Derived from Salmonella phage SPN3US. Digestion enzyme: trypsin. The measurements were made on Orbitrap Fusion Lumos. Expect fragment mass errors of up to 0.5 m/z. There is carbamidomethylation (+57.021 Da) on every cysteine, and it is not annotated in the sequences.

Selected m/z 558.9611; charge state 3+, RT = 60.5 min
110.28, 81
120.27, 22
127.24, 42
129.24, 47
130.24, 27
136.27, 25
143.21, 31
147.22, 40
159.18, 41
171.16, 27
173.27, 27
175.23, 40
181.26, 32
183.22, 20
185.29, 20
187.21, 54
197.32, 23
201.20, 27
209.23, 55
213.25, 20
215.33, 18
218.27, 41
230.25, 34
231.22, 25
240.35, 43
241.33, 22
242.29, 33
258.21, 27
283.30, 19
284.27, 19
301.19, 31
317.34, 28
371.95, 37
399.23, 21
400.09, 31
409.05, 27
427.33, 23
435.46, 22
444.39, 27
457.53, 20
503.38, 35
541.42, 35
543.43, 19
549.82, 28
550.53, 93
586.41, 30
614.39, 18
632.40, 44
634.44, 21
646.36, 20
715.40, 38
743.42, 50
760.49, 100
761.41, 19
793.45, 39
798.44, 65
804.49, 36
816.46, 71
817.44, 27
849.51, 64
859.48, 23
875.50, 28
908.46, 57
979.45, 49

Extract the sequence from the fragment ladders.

Precursor m/z 558.9611, charge 3+, neutral mass 1673.861 Da.

y ladder (C-terminus first), start = water + proton (19.018):
y1 147.22: +128.20 = K/Q
y2 218.27: +71.05 = A
y3 317.34: +99.07 = V
y4 503.38: +186.04 = W
y5 632.40: +129.02 = E
y6 760.49: +128.09 = K/Q
y7 859.48: +98.99 = V
Going from the last y ion to the whole peptide (MH+): 815.39 = a gap, left open

Stepping through the b ions from the N-terminus, beginning from a proton (1.007):
b2 242.29: +241.28 = possibly K/Q + L/I (order not shown)
b ion 586.41: +344.12 = a gap, left open
b ion 715.40: +128.99 = E
b ion 816.46: +101.06 = T

Reading, N- to C-terminus: [241.28][344.12]ETV(K/Q)EWVA(K/Q) (unresolved stretches are given as masses).

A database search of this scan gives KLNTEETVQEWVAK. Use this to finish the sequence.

- KL: calculated 241.179, observed 241.28
- NTE: calculated 344.133, observed 344.12
Whole peptide: calculated 1673.862 Da, measured 1673.861.

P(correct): 0.99
Fragment annotation: 147.22 is y1, 218.27 is y2, 317.34 is y3, 503.38 is y4, 632.40 is y5, 760.49 is y6, 859.48 is y7, 242.29 is b2, 586.41 is b5, 715.40 is b6, 816.46 is b7, 409.05 is b7++, 201.20 is y2-NH3, 614.39 is y5-H2O, 159.18 is immonium W, 761.41 is y6 iso1, 817.44 is b7 iso1